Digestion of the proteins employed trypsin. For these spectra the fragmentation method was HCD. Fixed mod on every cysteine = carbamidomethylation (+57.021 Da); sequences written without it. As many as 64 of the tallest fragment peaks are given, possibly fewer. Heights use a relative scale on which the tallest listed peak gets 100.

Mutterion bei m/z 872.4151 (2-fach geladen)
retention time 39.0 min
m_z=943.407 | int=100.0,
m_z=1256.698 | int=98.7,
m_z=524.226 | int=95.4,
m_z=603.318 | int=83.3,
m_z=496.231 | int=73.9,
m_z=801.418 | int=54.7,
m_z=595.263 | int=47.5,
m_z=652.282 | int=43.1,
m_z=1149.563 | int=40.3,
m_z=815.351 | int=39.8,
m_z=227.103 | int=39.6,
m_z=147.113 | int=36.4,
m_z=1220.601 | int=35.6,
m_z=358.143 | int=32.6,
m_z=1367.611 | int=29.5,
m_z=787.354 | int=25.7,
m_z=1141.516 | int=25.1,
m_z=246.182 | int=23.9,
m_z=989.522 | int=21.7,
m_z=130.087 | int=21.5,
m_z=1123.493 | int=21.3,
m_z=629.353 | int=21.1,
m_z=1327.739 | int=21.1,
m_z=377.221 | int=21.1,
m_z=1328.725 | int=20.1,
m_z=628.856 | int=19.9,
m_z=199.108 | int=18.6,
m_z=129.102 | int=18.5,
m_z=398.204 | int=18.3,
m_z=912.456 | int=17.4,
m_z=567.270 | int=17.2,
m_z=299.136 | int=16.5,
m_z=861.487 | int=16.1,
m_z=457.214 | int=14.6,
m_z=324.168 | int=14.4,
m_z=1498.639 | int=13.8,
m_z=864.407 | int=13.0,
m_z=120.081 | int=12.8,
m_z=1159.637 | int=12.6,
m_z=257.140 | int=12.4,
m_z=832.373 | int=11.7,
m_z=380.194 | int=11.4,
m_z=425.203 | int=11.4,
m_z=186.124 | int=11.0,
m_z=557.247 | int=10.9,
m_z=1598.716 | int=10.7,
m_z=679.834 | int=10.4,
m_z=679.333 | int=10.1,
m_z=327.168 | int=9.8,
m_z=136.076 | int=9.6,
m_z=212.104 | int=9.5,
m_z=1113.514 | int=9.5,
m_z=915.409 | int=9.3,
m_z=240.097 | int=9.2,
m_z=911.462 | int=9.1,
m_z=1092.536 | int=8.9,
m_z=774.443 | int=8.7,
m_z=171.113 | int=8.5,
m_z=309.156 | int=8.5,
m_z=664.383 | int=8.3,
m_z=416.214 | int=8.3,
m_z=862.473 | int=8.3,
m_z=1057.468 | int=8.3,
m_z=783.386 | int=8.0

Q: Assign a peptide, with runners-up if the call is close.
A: (pyro)-QQFHAGYQPTPEMVK (0.99)

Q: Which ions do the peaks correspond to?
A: 120.081 [imm(F)], 129.102 [y1-H2O], 130.087 [y1-NH3], 136.076 [imm(Y)], 147.113 [y1], 171.113 [int PT-CO], 199.108 [int PT], 212.104 [a2], 227.103 [int PE], 240.097 [b2], 246.182 [y2], 309.156 [int QPT-H2O], 327.168 [int QPT], 358.143 [int PEM], 377.221 [y3], 425.203 [int PTPE], 457.214 [int PEMV], 496.231 [a4], 524.226 [b4], 567.270 [a5], 595.263 [b5], 603.318 [y5], 652.282 [b6], 679.333 [y12^2], 679.834 [y12^2 13C], 787.354 [a7], 801.418 [y7], 815.351 [b7], 911.462 [y8-H2O], 912.456 [y8-NH3], 915.409 [a8], 943.407 [b8], 1092.536 [y9], 1113.514 [a10], 1123.493 [b10-H2O], 1141.516 [b10], 1149.563 [y10], 1220.601 [y11], 1367.611 [b12], 1498.639 [b13]

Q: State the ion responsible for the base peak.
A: At m/z 943.407: b8, corresponding to the first 8 residues (QQFHAGYQ), charge 1+.